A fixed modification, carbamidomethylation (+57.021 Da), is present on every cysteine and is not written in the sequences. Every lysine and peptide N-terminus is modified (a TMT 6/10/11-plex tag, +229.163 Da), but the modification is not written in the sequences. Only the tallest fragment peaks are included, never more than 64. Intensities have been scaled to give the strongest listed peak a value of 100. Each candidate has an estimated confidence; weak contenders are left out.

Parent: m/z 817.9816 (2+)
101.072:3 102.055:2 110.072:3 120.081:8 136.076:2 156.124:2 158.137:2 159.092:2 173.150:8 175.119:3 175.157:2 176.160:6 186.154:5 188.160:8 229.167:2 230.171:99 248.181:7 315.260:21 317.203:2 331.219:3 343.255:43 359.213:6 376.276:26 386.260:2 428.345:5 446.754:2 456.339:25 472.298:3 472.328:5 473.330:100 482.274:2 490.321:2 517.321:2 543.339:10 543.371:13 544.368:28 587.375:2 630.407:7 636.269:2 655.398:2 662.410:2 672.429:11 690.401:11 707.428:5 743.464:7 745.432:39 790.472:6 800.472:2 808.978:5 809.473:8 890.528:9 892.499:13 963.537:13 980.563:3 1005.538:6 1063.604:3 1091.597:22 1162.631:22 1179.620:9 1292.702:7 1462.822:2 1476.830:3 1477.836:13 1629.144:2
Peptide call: LLSSDFAQAPK - 0.99
Modifications: only the fixed ones | Calculated monoisotopic mass: 1633.9445 Da | Error: +2.5 ppm | Bond coverage: 10 of 10 | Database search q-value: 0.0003 | Species: Oreochromis niloticus | Measured neutral mass: 1633.949 Da
Fragment matches:
473.33,y2
230.17,cleaved tag
343.26,b1
745.43,b5
544.37,y3
376.28,y1
456.34,b2
1091.60,b8
1162.63,b9
315.26,a1
543.37,b3
963.54,b7
892.50,b6
672.43,y4
890.53,y6
1179.62,y9
809.47,precursor-NH3++
120.08,immonium F
743.46,y5
1292.70,y10
630.41,b4
808.98,precursor-H2O++
428.35,a2
101.07,immonium Q
1063.60,a8
655.40,y4-NH3

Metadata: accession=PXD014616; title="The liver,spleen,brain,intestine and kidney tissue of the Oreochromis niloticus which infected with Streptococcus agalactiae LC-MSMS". The sample was prepared from Oreochromis niloticus niloticus. Sample conditions: fraction: 5. Digestion was done with trypsin. The instrument in this experiment was Q Exactive; ions were fragmented by HCD.